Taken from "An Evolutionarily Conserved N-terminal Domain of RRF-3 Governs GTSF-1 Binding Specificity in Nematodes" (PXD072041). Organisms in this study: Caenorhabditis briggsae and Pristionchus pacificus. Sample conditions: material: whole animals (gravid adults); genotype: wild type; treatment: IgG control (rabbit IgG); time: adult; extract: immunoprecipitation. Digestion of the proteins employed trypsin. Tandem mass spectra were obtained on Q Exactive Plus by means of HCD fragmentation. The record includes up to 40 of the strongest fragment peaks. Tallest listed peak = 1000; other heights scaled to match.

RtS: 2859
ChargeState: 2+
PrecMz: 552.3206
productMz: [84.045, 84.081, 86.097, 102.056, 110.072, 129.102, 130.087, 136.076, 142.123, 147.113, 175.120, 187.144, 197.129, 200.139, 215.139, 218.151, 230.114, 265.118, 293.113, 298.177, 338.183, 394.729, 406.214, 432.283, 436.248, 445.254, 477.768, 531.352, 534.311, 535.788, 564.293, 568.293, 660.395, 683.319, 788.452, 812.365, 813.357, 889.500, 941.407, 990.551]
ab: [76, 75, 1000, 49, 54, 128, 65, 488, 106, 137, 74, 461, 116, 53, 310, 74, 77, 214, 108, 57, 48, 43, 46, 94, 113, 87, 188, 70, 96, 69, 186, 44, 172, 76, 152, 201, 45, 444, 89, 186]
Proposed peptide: ITTQEVTLAK
ID confidence: 0.99
Modified residues: none
Molecular formula: C48H86N12O17
Mass error: +2.9 ppm
Matched intensity: 65%
Source protein: Uncharacterized protein (WBGene00276607, A0A2A6B5E8)
Protein positions: 603-612
Precursor neutral mass: 1102.627 Da
Peaks accounted for:
ion	m/z
immonium E-H2O	84.045
immonium K-NH3	84.081
immonium L/I	86.097
immonium E	102.056
y(1)-H2O	129.102
y(1)-NH3	130.087
y(1)	147.113
a(2)	187.144
b(2)-H2O	197.129
y(2)-H2O	200.139
b(2)	215.139
y(2)	218.151
TQ internal	230.114
b(3)-H2O	298.177
y(7)(2+)	394.729
y(4)	432.283
y(8)-H2O(2+)	436.248
y(8)(2+)	445.254
y(5)	531.352
y(6)	660.395
y(7)	788.452
y(8)	889.500
y(9)	990.551